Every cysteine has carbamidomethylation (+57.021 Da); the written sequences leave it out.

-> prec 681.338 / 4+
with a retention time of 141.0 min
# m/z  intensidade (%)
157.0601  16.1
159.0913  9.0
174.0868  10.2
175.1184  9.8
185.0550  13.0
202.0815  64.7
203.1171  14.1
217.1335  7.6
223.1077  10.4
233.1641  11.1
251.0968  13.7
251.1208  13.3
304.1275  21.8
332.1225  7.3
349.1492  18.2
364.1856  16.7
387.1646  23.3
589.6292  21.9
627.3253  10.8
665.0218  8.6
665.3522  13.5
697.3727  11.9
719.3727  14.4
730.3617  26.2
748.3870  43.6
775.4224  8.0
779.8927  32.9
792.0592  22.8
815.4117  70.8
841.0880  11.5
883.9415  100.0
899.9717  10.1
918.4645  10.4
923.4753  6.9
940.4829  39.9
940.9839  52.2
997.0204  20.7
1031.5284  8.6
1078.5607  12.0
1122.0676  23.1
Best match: SNFMSYLIHAVWQQEVWSANRR
ID confidence: 99%
Modifications: none | Elemental formula: C123H180N36O33S | Share of listed intensity explained: 78% | Bond coverage: 11 of 21 | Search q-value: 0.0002 | From protein: Ferredoxin oxidoreductase alpha subunit (forA2, O67229) | Position in protein: 234-255 | Taxon: Aquifex aeolicus | Measured neutral mass: 2721.323 Da | Stretches of unproven order: S1-N2, W12-R21
Peak identities: 159.09 imm(W), 174.09 a2, 175.12 y1, 185.06 b2-NH3, 202.08 b2, 332.12 b3-NH3, 349.15 b3, 364.19 int SYL, 589.63 y14^3, 627.33 y15^3, 665.02 y16^3, 665.35 y16^3 13C, 719.37 y17^3, 730.36 y11^2, 748.39 y18^3, 779.89 y12^2, 792.06 y19^3, 815.41 y13^2, 841.09 y20^3, 883.94 y14^2, 940.48 y15^2, 940.98 y15^2 13C, 997.02 y16^2, 1078.56 y17^2, 1122.07 y18^2

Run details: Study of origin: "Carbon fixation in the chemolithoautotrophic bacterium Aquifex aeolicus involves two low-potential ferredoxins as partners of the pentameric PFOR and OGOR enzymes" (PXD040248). This one is from Aquifex aeolicus. The sample: strain: VF5; material: cells; medium: SME mineral medium with H2/CO2 and thiosulfate; time: late exponential phase; extract: soluble fraction. Protein digestion was performed with trypsin. The peptide ions were fragmented by HCD; the mass spectrometer was Q Exactive.